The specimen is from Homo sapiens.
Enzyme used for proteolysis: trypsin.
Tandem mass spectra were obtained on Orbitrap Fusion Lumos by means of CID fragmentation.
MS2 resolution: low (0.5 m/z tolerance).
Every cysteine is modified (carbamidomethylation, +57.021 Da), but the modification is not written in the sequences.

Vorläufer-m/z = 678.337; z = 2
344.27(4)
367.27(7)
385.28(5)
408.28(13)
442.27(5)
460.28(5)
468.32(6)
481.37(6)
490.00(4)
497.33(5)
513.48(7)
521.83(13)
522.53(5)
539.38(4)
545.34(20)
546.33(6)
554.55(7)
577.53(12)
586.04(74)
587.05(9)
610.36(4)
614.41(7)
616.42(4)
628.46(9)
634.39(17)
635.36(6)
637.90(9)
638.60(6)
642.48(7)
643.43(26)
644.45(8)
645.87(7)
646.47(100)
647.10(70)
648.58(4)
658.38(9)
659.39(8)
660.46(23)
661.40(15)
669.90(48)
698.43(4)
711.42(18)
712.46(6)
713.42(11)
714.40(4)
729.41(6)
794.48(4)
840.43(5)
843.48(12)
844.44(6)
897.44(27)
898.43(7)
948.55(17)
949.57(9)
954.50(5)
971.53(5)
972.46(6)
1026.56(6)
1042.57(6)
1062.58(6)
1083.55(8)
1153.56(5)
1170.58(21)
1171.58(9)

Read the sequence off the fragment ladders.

The uncharged mass of the precursor at m/z 678.337 (2+) is 1354.659 Da.

Start at 19.018 (water plus a proton) and follow the y series from the C-terminus:
y(n) 408.28: +389.26 = an unread stretch
y(n) 545.34: +137.06 = H
y(n) 658.38: +113.04 = L/I
y(n) 729.41: +71.03 = A
y(n) 843.48: +114.07 = N
y(n) 971.53: +128.05 = K/Q
y(n) 1042.57: +71.04 = A
y(n) 1171.58: +129.01 = E
How far from the last y ion to MH+? 184.09 = possibly A + L/I, or P + S

b series, read from the N-terminus, beginning at a proton (1.007):
b(n) 385.28: +384.27 = an unread stretch
b(n) 698.43: +313.15 = an unread stretch
b(n) 948.55: +250.12 = possibly H + L/I, or S + Y
b(n) 1062.58: +114.03 = N
Subtract the last b ion from the whole peptide (MH+, less water): 275.08 = possibly C(+57.02) + D, or F + K/Q, or K/Q + M(+15.99)

Combined: {184.09}EA(K/Q)NALHN{275.08}. These steps give only the mass of each gap. Any L could be I.

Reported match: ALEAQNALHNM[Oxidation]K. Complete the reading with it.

AL weighs 184.121, for the gap of 184.09.
M[Oxidation]K weighs 275.130, for the gap of 275.08.
Whole peptide: calculated 1354.666 Da, measured 1354.659.

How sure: 99%
Peaks accounted for: 586.04 y10++ | 545.34 y4 | 711.42 y6-H2O | 948.55 b9 | 521.83 y9++ | 408.28 y3 | 843.48 y7 | 577.53 y10-H2O++ | 1171.58 y10 | 949.57 b9 13C | 658.38 y5 | 367.27 b4-H2O | 729.41 y6 | 1042.57 y9 | 1062.58 b10 | 844.44 y7 13C | 546.33 y4 13C | 971.53 y8 | 1153.56 y10-H2O | 954.50 y8-NH3 | 385.28 b4 | 610.36 b6-NH3 | 698.43 b7 | 794.48 b8-NH3